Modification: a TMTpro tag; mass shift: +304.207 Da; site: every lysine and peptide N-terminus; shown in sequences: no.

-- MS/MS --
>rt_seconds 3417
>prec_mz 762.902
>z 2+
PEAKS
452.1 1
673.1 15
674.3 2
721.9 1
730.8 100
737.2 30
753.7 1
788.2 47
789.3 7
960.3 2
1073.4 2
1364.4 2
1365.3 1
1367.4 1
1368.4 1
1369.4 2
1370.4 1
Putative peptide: M[Oxidation]IGDPSQTISR
Assignment confidence: 0.65
Competing matches: other (0.35)
Precursor neutral mass: 1523.789 Da
Peak annotations: 452.1 is b1+, 673.1 is y6-H2O+, 674.3 is y6-H2O+ isotope, 737.2 is b4+, 788.2 is y7+, 789.3 is y7+ isotope

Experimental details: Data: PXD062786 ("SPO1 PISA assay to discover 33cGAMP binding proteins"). Species sampled: Bacillus phage SPO1. Sample conditions: material: phage-infected cell lysate; extract: soluble protein after heat treatment (PISA); multiplexed conditions: buffer control, 3′3′-cGAMP 200 µM, 3′3′-cGG 200 µM; heat gradient 48–58 °C. Protein digestion was performed with trypsin. Instrument: Orbitrap Eclipse (fragmentation by CID). Expect fragment mass errors of up to 0.5 m/z.